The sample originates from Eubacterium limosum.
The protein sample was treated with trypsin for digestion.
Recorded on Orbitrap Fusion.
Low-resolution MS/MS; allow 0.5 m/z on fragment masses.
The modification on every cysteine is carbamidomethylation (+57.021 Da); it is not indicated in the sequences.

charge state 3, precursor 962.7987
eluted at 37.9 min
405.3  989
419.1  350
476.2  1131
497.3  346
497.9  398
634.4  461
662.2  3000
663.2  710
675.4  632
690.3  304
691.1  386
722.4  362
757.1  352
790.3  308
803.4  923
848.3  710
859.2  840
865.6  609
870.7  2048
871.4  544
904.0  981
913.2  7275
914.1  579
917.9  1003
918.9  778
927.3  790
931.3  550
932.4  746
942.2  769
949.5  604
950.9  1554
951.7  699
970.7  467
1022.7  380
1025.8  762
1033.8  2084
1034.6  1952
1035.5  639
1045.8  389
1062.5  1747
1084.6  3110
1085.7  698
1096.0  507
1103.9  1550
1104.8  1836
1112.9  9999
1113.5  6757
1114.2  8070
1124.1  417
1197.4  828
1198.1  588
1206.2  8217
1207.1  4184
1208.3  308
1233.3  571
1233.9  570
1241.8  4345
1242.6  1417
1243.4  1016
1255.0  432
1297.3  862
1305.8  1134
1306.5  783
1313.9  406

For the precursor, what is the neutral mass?
It comes to 2885.374 Da, via (m/z − 1.00728) × 3.

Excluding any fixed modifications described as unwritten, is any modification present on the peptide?
Nope.

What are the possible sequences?
FEQAWGTELPTNAGHTITEIVDDVDK
Estimated confidence: 0.99
Could also be: none found

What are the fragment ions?
m/z 476.2: y4+ or b4+
m/z 662.2: b5+
m/z 663.2: b5+ M+1
m/z 690.3: y6+
m/z 757.1: y14++
m/z 803.4: y7+
m/z 870.7: b16++ or y24+++
m/z 904.0: y17-H2O++
m/z 913.2: y17++
m/z 927.3: b17++
m/z 931.3: b8-H2O+
m/z 949.5: b8+
m/z 1062.5: b9+
m/z 1084.6: y20++
m/z 1103.9: y21-H2O++
m/z 1112.9: y21++
m/z 1206.2: y22++ or b22++
m/z 1241.8: y23++
m/z 1305.8: y24++

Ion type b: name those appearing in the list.
b5, b8, b9 and b17.